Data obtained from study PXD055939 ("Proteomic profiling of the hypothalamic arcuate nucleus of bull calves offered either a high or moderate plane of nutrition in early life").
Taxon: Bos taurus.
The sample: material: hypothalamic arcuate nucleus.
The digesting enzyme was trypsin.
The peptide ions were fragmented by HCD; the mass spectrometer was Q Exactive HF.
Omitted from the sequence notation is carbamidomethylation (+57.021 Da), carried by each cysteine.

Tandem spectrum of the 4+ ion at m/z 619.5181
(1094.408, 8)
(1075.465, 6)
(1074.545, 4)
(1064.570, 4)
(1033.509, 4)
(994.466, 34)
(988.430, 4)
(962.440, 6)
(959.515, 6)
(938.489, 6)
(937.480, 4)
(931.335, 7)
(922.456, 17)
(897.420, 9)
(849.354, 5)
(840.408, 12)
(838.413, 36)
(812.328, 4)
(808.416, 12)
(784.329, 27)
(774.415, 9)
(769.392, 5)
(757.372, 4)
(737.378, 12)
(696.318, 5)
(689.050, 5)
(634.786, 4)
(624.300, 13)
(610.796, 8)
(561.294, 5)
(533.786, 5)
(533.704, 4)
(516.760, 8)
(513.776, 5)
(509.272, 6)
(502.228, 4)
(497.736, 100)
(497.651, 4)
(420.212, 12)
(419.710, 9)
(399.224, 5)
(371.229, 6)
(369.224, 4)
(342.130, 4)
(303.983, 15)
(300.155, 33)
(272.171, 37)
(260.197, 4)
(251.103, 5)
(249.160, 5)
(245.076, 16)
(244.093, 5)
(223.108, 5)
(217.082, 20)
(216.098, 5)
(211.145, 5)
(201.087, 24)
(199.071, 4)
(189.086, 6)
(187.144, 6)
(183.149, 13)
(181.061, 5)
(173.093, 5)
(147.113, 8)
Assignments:
  272.171 y2 +PR
  634.786 y11++
  217.082 b2 +SE
  931.335 b9
  1094.408 b10 +Y
  199.071 b2-H2O
  189.086 a2
Peptide candidates:
1. SENSHSSSDYINASPIM[+15.9949]DHDPR (uncertain)
Apparently also in the isolation window: TSQNALDFNTK (2+, m/z 619.80): y1 147.113, b5 502.228, y4 509.272, y5 624.300, y6 737.378, y7 808.416, y8 922.456